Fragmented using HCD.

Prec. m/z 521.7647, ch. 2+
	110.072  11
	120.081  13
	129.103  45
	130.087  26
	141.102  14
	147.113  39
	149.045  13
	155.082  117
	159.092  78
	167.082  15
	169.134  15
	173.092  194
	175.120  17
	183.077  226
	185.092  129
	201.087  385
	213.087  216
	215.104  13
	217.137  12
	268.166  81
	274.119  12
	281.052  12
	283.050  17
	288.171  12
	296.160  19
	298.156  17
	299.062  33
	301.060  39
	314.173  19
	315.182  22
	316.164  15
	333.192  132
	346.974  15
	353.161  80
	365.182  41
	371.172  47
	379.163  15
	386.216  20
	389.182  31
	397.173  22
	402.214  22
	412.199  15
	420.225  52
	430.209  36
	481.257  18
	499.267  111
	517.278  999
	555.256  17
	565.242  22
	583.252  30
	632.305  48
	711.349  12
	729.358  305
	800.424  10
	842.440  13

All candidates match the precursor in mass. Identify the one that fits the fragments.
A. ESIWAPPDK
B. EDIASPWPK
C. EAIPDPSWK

Candidate C: EAIPDPSWK.

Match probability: 99%
Annotation:
129.103: y1-H2O
130.087: y1-NH3
147.113: y1
159.092: immonium W
167.082: int. PS-H2O
173.092: a2
183.077: b2-H2O
185.092: int. PS
201.087: b2
213.087: int. PD
274.119: int. SW
296.160: b3-H2O
314.173: b3
315.182: y2-H2O
316.164: y2-NH3
333.192: y2
353.161: int. PSW-H2O
365.182: y6^2
371.172: int. PSW
397.173: int. PDPS
402.214: y3-H2O
420.225: y3
499.267: y4-H2O
517.278: y4
583.252: int. PDPSW
632.305: y5
711.349: y6-H2O
729.358: y6
842.440: y7